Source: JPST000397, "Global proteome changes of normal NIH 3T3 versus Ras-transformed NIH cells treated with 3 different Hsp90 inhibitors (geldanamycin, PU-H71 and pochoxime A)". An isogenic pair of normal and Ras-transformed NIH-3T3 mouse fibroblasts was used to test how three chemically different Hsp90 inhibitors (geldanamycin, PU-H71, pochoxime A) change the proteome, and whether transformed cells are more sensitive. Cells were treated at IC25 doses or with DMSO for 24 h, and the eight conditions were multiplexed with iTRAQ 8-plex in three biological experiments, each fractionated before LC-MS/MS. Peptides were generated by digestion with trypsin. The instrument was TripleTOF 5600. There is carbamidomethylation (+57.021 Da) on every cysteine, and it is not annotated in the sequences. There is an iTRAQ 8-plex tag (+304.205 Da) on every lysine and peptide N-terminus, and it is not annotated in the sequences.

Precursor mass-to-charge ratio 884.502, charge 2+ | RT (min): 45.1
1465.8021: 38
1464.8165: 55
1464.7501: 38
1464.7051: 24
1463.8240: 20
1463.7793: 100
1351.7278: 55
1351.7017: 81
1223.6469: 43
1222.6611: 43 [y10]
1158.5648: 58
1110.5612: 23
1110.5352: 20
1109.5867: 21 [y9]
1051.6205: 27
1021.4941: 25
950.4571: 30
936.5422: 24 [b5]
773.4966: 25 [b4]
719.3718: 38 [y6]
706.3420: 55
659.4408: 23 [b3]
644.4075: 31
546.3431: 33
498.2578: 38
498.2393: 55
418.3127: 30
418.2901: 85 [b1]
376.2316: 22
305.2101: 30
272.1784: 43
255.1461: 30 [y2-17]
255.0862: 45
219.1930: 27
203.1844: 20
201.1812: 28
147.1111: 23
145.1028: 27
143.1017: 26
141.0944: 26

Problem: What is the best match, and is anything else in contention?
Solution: LQLNYLGNYIPR
Reliability: firm, 99%
Close rivals: none close

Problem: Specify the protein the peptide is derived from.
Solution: Procollagen-lysine,2-oxoglutarate 5-dioxygenase 1 (Plod1, Q9R0E2), residues 249 to 260 (not unique: other genes encoding it, 1).

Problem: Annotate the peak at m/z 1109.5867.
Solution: m/z 1109.5867 represents y9, namely the last 9 residues (NYLGNYIPR), charge 1+.

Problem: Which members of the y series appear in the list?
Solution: y6, y9 and y10.

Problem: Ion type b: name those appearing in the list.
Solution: b1, b3, b4 and b5.